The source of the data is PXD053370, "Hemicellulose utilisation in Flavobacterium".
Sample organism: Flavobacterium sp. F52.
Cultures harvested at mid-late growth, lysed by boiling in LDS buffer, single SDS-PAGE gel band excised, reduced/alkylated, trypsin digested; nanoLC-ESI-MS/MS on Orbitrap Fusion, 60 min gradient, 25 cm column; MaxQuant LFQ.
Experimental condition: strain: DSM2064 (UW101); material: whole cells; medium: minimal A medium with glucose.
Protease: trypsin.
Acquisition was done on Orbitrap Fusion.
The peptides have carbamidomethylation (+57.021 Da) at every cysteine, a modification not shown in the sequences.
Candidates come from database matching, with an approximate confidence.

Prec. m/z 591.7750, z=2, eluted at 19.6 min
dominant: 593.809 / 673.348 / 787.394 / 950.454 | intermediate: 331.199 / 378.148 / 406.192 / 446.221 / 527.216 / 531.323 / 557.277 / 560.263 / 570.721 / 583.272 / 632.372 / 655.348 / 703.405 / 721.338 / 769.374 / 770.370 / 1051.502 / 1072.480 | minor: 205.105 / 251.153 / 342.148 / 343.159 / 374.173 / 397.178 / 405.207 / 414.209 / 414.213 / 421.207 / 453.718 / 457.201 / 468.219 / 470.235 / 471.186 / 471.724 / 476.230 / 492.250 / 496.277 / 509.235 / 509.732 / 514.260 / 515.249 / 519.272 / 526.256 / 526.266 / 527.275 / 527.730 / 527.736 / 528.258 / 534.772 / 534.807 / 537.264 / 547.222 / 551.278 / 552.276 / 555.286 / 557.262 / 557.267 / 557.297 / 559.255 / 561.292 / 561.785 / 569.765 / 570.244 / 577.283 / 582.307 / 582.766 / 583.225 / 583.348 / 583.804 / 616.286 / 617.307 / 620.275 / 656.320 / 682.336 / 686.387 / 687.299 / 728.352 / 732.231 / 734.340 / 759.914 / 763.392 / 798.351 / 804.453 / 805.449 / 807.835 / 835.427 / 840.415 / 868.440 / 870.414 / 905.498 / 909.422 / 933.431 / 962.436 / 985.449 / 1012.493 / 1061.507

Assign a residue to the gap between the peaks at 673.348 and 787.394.
Difference 114.046, in line with asparagine (N) (residue mass 114.043).

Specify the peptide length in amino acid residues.
10 residues long.

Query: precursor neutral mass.
From (m/z − 1.00728) × 2 we get 1181.535 Da.

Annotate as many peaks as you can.
331.199 = y3 +PSK, 446.221 = y4 +D, 560.263 = y5 +N, 673.348 = y6 +L, 787.394 = y7 +N, 950.454 = y8 +Y, 1051.502 = y9 +T, 526.256 = y9++, 655.348 = y6-H2O, 656.320 = y6-NH3, 769.374 = y7-H2O, 770.370 = y7-NH3, 933.431 = y8-NH3, 378.148 = b3-H2O, 205.105 = a2, 582.766 = prec-H2O++, 583.272 = prec-NH3++, 343.159 = internal LND, 457.201 = internal NLND

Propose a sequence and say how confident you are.
MTYNLNDPSK
Certainty: high
Looks chimeric with: LHYIQTDTTATLDRK/3 at m/z 592.65, with 414.213 = b3, 531.323 = y4, 632.372 = y5, 703.405 = y6, 804.453 = y7, 905.498 = y8